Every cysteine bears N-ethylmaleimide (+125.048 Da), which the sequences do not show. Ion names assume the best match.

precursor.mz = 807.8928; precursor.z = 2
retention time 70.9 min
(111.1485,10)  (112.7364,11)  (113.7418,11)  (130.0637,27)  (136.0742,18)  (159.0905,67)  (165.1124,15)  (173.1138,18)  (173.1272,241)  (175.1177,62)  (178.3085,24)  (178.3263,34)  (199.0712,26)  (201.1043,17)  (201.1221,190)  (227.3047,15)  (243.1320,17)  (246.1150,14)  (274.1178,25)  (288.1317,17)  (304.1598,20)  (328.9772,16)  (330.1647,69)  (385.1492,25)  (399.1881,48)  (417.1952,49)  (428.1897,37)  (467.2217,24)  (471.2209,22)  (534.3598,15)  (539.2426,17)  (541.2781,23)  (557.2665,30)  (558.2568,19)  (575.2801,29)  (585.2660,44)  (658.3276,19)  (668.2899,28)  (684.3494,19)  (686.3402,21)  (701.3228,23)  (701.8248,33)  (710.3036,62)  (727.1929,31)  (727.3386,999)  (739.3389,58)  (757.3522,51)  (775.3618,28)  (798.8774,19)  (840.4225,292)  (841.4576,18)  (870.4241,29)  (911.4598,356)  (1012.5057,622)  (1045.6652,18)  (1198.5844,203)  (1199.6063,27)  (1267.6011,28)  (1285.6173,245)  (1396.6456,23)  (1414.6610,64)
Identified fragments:
136.0742 Imm-Y
159.0905 Imm-W
173.1272 a2
175.1177 y1
201.1221 b2
243.1320 LE internal
274.1178 SW internal
288.1317 WT internal
304.1598 y2
330.1647 b3
399.1881 b4-H2O
417.1952 b4
467.2217 y3
585.2660 b5-H2O
710.3036 y5-NH3
727.3386 y5
757.3522 b7-H2O
775.3618 b7
798.8774 precursor-H2O++
840.4225 y6
870.4241 b8-H2O
911.4598 y7
1012.5057 y8
1198.5844 y9
1267.6011 y10-H2O
1285.6173 y10
1396.6456 y11-H2O
1414.6610 y11
Leading candidate: SLESWTAIPYYER
Est. probability: 0.99
Lower-ranked matches: none close
Elemental formula: C75H107N17O23 | Theoretical neutral mass: 1613.7726 Da | Explained intensity: 84% | Peptide ends: one end was not made by the enzyme | Residues the ladder does not order: S1-L2, P9-Y10

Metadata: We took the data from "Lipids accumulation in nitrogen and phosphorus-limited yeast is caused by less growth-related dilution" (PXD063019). Species in the dataset: Yarrowia lipolytica and Rhodotorula toruloides. The proteins were cleaved with trypsin. Note that fragmentation was by HCD.